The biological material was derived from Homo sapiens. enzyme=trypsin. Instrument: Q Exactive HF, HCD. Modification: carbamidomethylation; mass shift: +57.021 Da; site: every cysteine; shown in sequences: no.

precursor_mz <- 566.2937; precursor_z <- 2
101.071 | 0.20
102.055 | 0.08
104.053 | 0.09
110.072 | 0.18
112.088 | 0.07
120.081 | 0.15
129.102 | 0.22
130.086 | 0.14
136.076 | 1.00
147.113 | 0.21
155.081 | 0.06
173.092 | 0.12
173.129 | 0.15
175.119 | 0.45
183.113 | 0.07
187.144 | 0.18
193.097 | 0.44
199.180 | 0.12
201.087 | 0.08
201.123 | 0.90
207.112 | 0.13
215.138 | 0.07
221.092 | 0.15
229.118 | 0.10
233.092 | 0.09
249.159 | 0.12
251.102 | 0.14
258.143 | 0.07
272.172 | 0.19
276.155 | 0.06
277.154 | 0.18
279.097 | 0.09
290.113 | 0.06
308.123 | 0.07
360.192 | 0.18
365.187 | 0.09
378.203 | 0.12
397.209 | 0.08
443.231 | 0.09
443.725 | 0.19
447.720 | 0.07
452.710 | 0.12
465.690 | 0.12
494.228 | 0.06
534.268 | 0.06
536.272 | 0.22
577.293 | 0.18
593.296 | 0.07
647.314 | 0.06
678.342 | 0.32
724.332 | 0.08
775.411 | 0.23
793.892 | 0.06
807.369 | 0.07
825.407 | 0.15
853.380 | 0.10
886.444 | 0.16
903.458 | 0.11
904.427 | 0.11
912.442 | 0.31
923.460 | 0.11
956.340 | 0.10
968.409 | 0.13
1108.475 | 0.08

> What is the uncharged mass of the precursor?
By the relation M = (m/z − 1.00728) × 2, M is 1130.573 Da.

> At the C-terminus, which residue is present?
K = lysine.

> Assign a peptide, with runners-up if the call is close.
1. DIQGALHSYK - 0.99

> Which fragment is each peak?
[(147.113, "y1"), (397.209, "y3"), (534.268, "y4"), (775.411, "y7"), (229.118, "b2"), (129.102, "y1-H2O"), (130.086, "y1-NH3"), (886.444, "y8-NH3"), (443.231, "y8-H2O++"), (443.725, "y8-NH3++"), (201.123, "a2"), (101.071, "imm(Q)"), (110.072, "imm(H)"), (136.076, "imm(Y)")]
Another precursor seems to contribute: YDEMVESMK/2 at m/z 566.24, with b2 279.097, y3 365.187, y4 494.228, y5 593.296, y6 724.332, y7 853.380, y8 968.409